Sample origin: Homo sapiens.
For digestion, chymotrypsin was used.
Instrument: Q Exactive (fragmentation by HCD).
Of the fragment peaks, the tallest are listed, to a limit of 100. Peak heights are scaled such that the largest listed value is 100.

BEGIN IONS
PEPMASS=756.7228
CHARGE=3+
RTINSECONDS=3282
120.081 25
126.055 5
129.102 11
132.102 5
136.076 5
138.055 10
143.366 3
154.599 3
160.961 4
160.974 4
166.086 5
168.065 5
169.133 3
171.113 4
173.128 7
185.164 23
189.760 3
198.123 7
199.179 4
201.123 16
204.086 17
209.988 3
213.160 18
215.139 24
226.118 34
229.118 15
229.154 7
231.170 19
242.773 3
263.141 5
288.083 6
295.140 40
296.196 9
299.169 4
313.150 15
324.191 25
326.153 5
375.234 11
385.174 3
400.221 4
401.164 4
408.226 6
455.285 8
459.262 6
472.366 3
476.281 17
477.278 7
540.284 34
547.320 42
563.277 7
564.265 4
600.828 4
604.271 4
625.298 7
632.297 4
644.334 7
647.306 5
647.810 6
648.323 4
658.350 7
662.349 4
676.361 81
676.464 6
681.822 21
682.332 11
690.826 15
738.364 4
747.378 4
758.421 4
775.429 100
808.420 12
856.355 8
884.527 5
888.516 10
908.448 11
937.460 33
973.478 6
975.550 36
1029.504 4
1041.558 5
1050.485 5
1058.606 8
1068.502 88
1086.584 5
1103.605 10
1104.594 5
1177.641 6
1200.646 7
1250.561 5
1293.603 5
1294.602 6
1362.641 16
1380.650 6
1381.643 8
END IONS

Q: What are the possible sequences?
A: {"LVDLTHEEMPQSIVEATSRL": "very high"}

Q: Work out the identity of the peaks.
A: 775.429 [y7], 1068.502 [b9], 676.361 [y6], 547.320 [y5], 295.140 [int. PQS-H2O], 975.550 [y9], 226.118 [int. PQ], 937.460 [b8], 215.139 [int. LT], 185.164 [a2], 681.822 [b12-H2O++], 213.160 [b2], 476.281 [y4], 201.123 [int. SI], 1362.641 [b12-H2O], 313.150 [int. PQS], 690.826 [b12++], 229.118 [int. DL], 808.420 [b7], 375.234 [y3], 888.516 [y8], 1103.605 [y10], 1381.643 [b12 M+1], 198.123 [int. PQ-CO], 658.350 [y6-H2O], 1200.646 [y11], 173.128 [int. SI-CO], 459.262 [y4-NH3], 647.810 [b11++ M+1], 1380.650 [b12], 1294.602 [b11 M+1], 132.102 [y1], 1050.485 [b9-H2O], 1086.584 [y10-NH3], 647.306 [b11++], 1293.603 [b11], 600.828 [y11++], 738.364 [b13-H2O++], 747.378 [b13++]

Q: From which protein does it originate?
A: Large ribosomal subunit protein uL4m (MRPL4, Q9BYD3), residues 218 to 237.

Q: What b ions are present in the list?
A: b2, b7, b8, b9, b11, b12 and b13.

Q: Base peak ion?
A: The peak at m/z 775.429 is the ion y7, which here means the last 7 residues (VEATSRL), charge 1+.